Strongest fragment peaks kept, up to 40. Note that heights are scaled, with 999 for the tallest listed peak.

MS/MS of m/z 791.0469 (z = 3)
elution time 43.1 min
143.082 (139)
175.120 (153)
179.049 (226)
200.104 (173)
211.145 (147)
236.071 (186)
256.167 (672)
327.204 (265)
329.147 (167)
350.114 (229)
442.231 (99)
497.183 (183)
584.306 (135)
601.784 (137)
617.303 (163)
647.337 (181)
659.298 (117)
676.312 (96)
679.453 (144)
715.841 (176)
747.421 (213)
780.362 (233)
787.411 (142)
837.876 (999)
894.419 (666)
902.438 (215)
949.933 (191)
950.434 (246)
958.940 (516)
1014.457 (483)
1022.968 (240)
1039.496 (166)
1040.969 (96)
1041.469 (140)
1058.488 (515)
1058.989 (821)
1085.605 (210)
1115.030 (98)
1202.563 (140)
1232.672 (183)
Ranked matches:
  AAIAQELN(deam)ELDYHDAVNVNDR (0.99)
Mods: deamidation on N8; Theoretical neutral mass: 2370.1088 Da; Precursor error: +4.3 ppm; Bonds covered: 15 of 20; Protein: Alpha-actinin-2 (ACTN2, P35609); Location: 462-482; Precursor neutral mass: 2370.119 Da; Order not fixed by the main ion series: A15-V16, N17-D20
Explained peaks:
mz,ion
175.120,y1
617.303,y5
787.411,y7
902.438,y8
1039.496,y9
1202.563,y10
601.784,y10^2
659.298,y11^2
715.841,y12^2
780.362,y13^2
837.876,y14^2
894.419,y15^2
958.940,y16^2
1022.968,y17^2
1058.488,y18^2
1115.030,y19^2
143.082,b2
256.167,b3
327.204,b4
584.306,b6
949.933,y16-H2O^2
950.434,y16-NH3^2
1014.457,y17-NH3^2
200.104,internal AQ
329.147,internal AQE
442.231,internal IAQE
1058.989,y18^2 13C

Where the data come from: The sample was prepared from Homo sapiens. Sample conditions: clinical group: histologically normal; time: adult; material: heart; extract: basic reversed-phase peptide fractionation; method: basic reversed-phase fractionation, LTQ Orbitrap Velos; fraction: 26. Dissociation method: HCD.